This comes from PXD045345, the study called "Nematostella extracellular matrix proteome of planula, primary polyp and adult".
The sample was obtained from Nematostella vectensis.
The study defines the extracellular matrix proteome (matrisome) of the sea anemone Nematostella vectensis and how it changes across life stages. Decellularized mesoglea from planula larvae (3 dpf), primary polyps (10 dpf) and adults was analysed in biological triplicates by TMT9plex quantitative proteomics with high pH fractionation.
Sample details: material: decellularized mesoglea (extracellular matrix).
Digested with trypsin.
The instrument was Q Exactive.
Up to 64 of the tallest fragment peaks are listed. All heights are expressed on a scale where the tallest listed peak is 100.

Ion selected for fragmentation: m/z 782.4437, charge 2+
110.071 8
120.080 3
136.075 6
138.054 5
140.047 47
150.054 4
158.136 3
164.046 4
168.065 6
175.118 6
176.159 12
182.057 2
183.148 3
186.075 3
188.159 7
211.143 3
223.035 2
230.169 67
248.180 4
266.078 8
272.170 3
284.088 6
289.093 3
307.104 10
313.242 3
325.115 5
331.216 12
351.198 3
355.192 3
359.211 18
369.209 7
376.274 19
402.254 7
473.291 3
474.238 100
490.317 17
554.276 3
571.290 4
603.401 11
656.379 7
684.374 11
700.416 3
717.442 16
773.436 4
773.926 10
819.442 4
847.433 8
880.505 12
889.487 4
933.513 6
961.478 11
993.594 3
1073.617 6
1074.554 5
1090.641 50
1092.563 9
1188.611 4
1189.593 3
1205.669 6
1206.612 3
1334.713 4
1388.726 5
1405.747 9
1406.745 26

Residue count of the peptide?
Residues: 9.

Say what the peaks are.
136.08,imm. Y
183.15,int(PL-CO)
211.14,int(PL)
230.17,tag ion
331.22,a1
359.21,b1
376.27,y1
473.29,y2-NH3
474.24,b2
490.32,y2
571.29,b3
603.40,y3
656.38,a4
684.37,b4
700.42,y4-NH3
717.44,y4
773.44,parent-H2O++
773.93,parent-NH3++
819.44,a5
847.43,b5
880.51,y5
961.48,b6
993.59,y6
1073.62,y7-NH3
1074.55,b7
1090.64,y7
1188.61,b8
1205.67,y8

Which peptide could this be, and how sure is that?
[TMT6plex]-EDPLYNLNK[TMT6plex] (0.99)

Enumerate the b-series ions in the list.
b1, b2, b3, b4, b5, b6, b7 and b8.

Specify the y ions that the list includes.
y1, y2, y3, y4, y5, y6, y7 and y8.

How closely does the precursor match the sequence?
The error is +1.2 ppm relative to the theoretical m/z of 782.4428.

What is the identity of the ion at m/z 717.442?
m/z: 717.442 | Ion: y4 | Description: the last 4 residues (NLNK), charge 1+